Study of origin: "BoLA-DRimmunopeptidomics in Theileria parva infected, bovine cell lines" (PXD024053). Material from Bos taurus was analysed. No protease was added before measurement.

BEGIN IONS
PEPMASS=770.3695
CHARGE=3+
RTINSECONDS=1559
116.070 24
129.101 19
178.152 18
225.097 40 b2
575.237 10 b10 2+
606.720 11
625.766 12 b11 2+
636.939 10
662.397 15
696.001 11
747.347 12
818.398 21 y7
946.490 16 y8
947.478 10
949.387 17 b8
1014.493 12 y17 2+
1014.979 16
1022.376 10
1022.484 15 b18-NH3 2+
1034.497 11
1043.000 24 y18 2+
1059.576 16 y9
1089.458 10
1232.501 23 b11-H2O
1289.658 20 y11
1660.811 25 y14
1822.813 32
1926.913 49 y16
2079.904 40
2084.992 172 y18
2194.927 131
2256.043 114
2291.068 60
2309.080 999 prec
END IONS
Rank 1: SHGTHEYHAETIKNVREATE
Match confidence: 0.99
Mods: none
Molecular formula: C97H149N31O35
Theoretical neutral mass: 2308.0832 Da
Share of listed intensity explained: 73%
Neutral mass: 2308.087 Da
Residues the ladder does not order: S1-H2, H5-E6, Y7-H8, N14-E20